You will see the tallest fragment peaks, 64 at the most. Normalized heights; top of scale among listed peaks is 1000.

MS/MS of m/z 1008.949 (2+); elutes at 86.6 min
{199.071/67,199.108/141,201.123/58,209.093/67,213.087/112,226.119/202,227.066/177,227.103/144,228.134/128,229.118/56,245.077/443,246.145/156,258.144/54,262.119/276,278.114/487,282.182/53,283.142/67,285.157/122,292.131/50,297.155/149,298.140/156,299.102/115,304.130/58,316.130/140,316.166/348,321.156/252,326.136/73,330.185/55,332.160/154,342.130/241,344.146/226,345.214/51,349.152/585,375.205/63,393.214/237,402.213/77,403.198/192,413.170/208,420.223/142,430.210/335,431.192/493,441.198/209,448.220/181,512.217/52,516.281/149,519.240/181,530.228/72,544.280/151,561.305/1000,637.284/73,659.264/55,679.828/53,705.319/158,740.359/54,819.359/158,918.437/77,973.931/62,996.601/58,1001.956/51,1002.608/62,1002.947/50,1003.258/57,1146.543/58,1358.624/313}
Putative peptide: EDVWEPDLDVNWGDEKA
Assignment confidence: 0.99
Modifications: none | Elemental formula: C89H125N21O33 | Calculated monoisotopic mass: 2015.8749 Da | Matched intensity: 24% | Backbone bonds with an ion: 9 of 16 | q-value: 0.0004 | Precursor neutral mass: 2015.883 Da | Order taken from the database: E1-D2, P6-D7, L8-D9, G13-A17
Peaks accounted for:
{199.071/67 (?),199.108/141 (?),201.123/58 (y2-NH3),209.093/67 (?),213.087/112 (?),226.119/202 (?),227.066/177 (b2-H2O),227.103/144 (?),228.134/128 (?),229.118/56 (?),245.077/443 (b2),246.145/156 (?),258.144/54 (?),262.119/276 (?),278.114/487 (?),282.182/53 (?),283.142/67 (?),285.157/122 (?),292.131/50 (?),297.155/149 (?),298.140/156 (?),299.102/115 (?),304.130/58 (?),316.130/140 (?),316.166/348 (?),321.156/252 (?),326.136/73 (b3-H2O),330.185/55 (?),332.160/154 (?),342.130/241 (internal EPD),344.146/226 (b3),345.214/51 (?),349.152/585 (?),375.205/63 (?),393.214/237 (?),402.213/77 (?),403.198/192 (?),413.170/208 (?),420.223/142 (?),430.210/335 (?),431.192/493 (?),441.198/209 (internal PDLD),448.220/181 (?),512.217/52 (b4-H2O),516.281/149 (?),519.240/181 (y5),530.228/72 (b4),544.280/151 (?),561.305/1000 (?),637.284/73 (?),659.264/55 (b5),679.828/53 (?),705.319/158 (y6),740.359/54 (?),819.359/158 (y7),918.437/77 (y8),973.931/62 (?),996.601/58 (?),1001.956/51 (?),1002.608/62 (?),1002.947/50 (?),1003.258/57 (?),1146.543/58 (y10),1358.624/313 (y12)}

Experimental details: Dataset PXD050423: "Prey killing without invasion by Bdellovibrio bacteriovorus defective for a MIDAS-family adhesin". Conditions of this sample: organism: Escherichia coli prey with Bdellovibrio bacteriovorus predator; strain: B. bacteriovorus HD100 Δbd0875 on E. coli S17-1; material: empty bdelloplasts enriched by Percoll gradient; genotype: predator deletion of bd0875 (MIDAS adhesin). Digestion was done with trypsin. How were the spectra acquired? On Q Exactive, using HCD.